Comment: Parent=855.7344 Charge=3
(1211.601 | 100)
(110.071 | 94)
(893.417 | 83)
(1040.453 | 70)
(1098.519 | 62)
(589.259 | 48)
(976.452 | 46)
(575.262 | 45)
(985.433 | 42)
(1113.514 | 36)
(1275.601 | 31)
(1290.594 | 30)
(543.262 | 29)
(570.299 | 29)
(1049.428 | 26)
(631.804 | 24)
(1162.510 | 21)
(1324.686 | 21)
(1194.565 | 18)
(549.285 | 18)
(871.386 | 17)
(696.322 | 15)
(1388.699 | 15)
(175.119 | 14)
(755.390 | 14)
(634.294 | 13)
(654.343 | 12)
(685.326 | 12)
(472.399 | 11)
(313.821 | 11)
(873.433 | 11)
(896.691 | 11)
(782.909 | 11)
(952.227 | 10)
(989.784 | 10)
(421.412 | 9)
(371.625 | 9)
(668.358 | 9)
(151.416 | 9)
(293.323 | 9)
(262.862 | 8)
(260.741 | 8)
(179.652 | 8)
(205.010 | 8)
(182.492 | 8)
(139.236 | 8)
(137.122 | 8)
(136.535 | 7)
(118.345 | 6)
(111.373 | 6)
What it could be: {"[TMTpro]-EDGTADM[Oxidation]HIIINGEDM[Oxidation]GPSAR": "90%"}
Molecular formula: C98[13C]7H170N28[15N]2O40S2; Monoisotopic mass: 2564.1808 Da; Precursor error: +0.2 ppm; Share of listed intensity explained: 69%; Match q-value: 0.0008; Protein's organism: Mus musculus
Annotation:
175.119 → y1
634.294 → y6
1049.428 → y10
1162.510 → y11
1275.601 → y12
549.285 → b2
893.417 → b6
1040.453 → b7
589.259 → b8++
1290.594 → b9
570.299 → y6-CH4SO
685.326 → y7-CH4SO
871.386 → y9-CH4SO
985.433 → y10-CH4SO
1098.519 → y11-CH4SO
1211.601 → y12-CH4SO
1324.686 → y13-CH4SO
976.452 → b7-CH4SO
1113.514 → b8-CH4SO
110.071 → Imm-H

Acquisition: The analysed material came from Mus musculus. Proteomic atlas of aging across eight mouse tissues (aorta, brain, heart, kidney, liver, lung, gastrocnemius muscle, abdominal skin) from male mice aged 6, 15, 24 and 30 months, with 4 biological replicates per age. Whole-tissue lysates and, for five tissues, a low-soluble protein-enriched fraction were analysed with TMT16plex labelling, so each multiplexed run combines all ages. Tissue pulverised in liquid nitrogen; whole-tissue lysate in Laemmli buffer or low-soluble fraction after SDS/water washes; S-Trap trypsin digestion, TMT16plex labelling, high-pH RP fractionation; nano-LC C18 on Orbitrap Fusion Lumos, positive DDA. Sample conditions: strain: C57BL/6J; genotype: wild type; mixed in run: ages 6, 15, 24 and 30 months. Protein digestion was performed with trypsin. Recorded on Orbitrap Fusion Lumos.